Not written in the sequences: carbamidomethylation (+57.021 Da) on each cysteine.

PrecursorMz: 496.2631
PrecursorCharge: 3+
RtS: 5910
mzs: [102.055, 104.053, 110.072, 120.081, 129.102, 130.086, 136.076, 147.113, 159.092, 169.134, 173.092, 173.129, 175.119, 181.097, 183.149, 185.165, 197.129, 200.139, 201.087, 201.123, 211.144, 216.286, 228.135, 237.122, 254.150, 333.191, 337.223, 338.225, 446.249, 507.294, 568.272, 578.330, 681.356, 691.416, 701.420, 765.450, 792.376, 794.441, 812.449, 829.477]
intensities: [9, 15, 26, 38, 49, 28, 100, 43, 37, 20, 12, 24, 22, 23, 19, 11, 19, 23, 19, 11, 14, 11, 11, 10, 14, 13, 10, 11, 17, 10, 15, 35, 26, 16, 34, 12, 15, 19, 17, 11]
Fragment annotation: {"147.113": "y1", "333.191": "y2", "129.102": "y1-18", "130.086": "y1-17", "102.055": "E immonium", "110.072": "H immonium", "120.081": "F immonium", "159.092": "W immonium"}
Sequences that fit:
1. KFEEHAVEALWK, probability 0.60

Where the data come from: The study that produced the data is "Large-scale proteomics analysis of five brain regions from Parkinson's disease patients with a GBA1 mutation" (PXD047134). The sample was prepared from Homo sapiens. Experimental condition: material: brain tissue; clinical group: idiopathic Parkinson's disease. The peptides result from digestion with trypsin. Instrument: Q Exactive HF (fragmentation by HCD).